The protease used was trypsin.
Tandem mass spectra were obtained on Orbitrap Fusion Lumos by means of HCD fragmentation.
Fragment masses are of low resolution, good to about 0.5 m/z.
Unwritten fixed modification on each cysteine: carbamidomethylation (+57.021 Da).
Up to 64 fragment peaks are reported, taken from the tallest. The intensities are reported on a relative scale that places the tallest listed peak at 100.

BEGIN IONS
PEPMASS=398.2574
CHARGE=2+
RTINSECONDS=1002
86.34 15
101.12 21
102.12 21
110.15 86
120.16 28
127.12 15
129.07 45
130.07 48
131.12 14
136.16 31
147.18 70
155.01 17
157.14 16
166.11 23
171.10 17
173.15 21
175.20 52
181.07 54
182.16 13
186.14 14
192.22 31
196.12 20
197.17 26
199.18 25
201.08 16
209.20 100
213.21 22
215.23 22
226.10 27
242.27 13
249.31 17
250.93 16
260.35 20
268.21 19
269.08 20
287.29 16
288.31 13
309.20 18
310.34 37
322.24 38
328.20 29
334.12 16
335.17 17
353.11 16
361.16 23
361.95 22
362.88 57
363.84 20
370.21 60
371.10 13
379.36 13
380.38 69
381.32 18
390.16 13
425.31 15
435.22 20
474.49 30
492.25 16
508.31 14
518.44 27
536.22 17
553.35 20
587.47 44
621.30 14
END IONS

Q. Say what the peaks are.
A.
m/z 147.18: y1
m/z 260.35: y2
m/z 361.16: y3
m/z 474.49: y4
m/z 587.47: y5
m/z 362.88: y6(2+)
m/z 209.20: b2
m/z 322.24: b3
m/z 435.22: b4
m/z 129.07: y1-H2O
m/z 242.27: y2-H2O
m/z 181.07: a2
m/z 110.15: imm. H

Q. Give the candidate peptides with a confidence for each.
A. AHLLTIK [0.99]

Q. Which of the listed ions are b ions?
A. b2, b3 and b4.